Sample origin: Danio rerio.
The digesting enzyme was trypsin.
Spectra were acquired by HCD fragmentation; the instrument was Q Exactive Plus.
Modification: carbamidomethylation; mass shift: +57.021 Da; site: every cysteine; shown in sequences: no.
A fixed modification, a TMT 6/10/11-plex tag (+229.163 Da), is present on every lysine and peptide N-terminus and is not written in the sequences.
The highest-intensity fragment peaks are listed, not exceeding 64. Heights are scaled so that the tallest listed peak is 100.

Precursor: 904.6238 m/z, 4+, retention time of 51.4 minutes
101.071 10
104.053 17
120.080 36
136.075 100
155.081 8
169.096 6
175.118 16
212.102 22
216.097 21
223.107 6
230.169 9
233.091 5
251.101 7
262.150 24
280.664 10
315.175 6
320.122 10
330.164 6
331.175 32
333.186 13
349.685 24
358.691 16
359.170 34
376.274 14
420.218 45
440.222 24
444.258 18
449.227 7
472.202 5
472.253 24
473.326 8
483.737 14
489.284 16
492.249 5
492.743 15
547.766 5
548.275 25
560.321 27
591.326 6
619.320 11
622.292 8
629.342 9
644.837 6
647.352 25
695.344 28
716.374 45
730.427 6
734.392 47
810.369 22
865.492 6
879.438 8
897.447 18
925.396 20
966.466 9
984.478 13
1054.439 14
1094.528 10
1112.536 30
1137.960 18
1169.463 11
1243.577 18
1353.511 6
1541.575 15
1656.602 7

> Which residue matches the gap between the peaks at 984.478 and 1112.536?
That is a gap of 128.058, so it matches glutamine (Q) (residue mass 128.059).

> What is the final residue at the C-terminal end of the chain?
Arginine [R].

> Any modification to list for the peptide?
Yes. To be listed: phosphorylation on S20.

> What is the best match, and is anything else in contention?
STAASSYSQMPGGFLFDGMS[Phospho]DDEDDFQSASR
Confidence: almost certain, 99%

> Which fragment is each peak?
136.075: imm. Y, 716.374: b6-H2O, 420.218: y4, 120.080: imm. F, 359.170: internal-PGGF, 1112.536: b9, 695.344: y6, 560.321: b4, 548.275: y5, 647.352: b5, 262.150: y2, 472.253: internal-PGGFL, 212.102: internal-PGG, 810.369: y7, 216.097: internal-SQ, 925.396: y8, 897.447: b7, 1243.577: b10, 1137.960: y21-H3PO4²⁺, 104.053: imm. M, 489.284: b3, 175.118: y1, 1541.575: y14-H3PO4, 1054.439: y9, 333.186: y3, 984.478: b8, 1169.463: y10, 619.320: internal-PGGFLF, 320.122: internal-FDG, 1094.528: b9-H2O, 101.071: imm. Q, 966.466: b8-H2O, 230.169: tag ion, 629.342: b5-H2O, 879.438: b7-H2O, 155.081: internal-PG, 251.101: internal-SY, 1656.602: y15-H3PO4, 315.175: y3-H2O, 1353.511: y12-H3PO4, 223.107: internal-SY-CO, 233.091: internal-SY-H2O

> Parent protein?
Ubiquitin-like protein 7b isoform X1 (ubl7b, A0AC58HSZ0), residues 207 to 237.

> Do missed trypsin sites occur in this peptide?
None present.

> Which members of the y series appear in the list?
y1, y2, y3, y4, y5, y6, y7, y8, y9 and y10.

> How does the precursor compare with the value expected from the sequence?
Theory gives m/z 904.6246; the error is then -0.9 ppm.